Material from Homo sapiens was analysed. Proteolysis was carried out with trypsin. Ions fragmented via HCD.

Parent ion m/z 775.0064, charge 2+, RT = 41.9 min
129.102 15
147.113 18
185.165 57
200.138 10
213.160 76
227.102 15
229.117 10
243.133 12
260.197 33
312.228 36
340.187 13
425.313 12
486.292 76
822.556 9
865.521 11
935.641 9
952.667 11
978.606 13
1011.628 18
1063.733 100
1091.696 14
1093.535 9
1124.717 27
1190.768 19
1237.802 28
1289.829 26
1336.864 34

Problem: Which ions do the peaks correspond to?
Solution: 129.102 (y1-H2O), 147.113 (y1), 185.165 (a2), 213.160 (b2), 227.102 (internal-PE), 243.133 (internal-EI), 260.197 (y2), 312.228 (b3), 340.187 (internal-PEI), 425.313 (b4), 486.292 (y4), 822.556 (b7), 935.641 (b8), 1011.628 (y8), 1063.733 (b9), 1124.717 (y9), 1237.802 (y10), 1289.829 (b11), 1336.864 (y11)

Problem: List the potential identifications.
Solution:
  IVVLLQRLKPEIK (prob. 0.90)